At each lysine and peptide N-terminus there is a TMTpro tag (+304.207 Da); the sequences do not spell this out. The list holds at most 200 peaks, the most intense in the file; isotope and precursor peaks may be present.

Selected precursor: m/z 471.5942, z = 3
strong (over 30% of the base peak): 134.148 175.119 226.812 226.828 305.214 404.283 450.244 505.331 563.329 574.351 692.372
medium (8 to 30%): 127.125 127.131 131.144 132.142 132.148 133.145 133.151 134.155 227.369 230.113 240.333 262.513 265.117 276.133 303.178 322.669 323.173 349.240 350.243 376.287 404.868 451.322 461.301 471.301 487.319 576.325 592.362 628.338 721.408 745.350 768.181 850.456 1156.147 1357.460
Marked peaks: 127.125: tag reporter, 127.131: tag reporter, 131.144: tag reporter, 132.142: tag reporter, 132.148: tag reporter, 133.145: tag reporter, 133.151: tag reporter, 134.148: tag reporter, 134.155: tag reporter, 175.119: y1, 276.133: int(FQ), 303.178: y2, 305.214: tag ion, 376.287: a1, 404.283: b1, 450.244: y3, 487.319: b2-18, 505.331: b2, 563.329: y4, 574.351: b3-18, 592.362: b3, 692.372: y5, 721.408: b4, 850.456: b5
Candidate peptides: {"VTSEELFQR": "confident"}
Modifications: only the fixed ones
Elemental formula: C56[13C]7H102N14[15N]2O20
Theoretical neutral mass: 1411.7632 Da
Bonds covered: 8 of 8
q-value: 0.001
Residues whose order the peaks leave open: none

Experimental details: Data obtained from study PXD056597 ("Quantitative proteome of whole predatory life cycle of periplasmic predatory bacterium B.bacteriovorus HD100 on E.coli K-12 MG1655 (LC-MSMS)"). The sample was sourced from Bdellovibrio bacteriovorus HD100. Sample details: strain: HD100 and K-12 MG1655; material: cell pellet; genotype: wild type; medium: Ca/HEPES buffer. Digestion: trypsin. The mass spectrometer used for acquisition was Orbitrap Fusion Lumos.